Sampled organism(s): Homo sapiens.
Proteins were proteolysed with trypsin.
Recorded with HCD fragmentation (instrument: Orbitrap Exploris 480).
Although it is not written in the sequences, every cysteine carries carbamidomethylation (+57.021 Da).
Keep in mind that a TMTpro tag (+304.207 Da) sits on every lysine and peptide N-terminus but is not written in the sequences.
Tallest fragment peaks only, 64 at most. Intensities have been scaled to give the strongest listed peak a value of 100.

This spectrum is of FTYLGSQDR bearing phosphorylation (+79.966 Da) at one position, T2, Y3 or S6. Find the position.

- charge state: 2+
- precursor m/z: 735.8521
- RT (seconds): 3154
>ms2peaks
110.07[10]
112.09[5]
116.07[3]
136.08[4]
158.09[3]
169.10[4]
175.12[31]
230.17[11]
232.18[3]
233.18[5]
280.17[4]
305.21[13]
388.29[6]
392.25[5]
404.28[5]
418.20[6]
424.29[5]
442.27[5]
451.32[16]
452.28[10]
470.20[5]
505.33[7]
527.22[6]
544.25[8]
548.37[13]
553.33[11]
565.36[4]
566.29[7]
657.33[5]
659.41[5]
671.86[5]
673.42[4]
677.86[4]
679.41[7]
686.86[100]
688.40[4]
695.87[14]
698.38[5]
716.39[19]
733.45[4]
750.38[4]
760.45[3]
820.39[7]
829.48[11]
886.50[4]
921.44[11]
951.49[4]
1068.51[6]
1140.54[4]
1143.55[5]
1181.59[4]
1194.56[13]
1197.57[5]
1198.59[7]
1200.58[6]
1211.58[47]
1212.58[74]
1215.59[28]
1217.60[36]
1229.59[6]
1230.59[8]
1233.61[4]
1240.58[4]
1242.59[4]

For b3 at 716.39, b4 at 829.48 and b5 at 886.50, S6 gives a match and placement on Y3 gives none. When tested against b2 at 553.33, b3 at 716.39 and b4 at 829.48, the placement at S6 holds and the placement at T2 does not. The site is S6, and the peptide is written FTYLGS[Phospho]QDR.

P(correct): 99%
Interpreted peaks: precursor-H3PO4++ 686.86, y1 175.12, b3 716.39, intact tag 305.21, y8-H3PO4 921.44, b2 553.33, b4 829.48, b1 452.28, y5-H3PO4 544.25, y7-H3PO4 820.39, y3 418.20, a1 424.29, imm(R-NH3) 112.09, y6-H3PO4 657.33, b3-H2O 698.38, a3 688.40, b5 886.50, imm(Y) 136.08, y1-NH3 158.09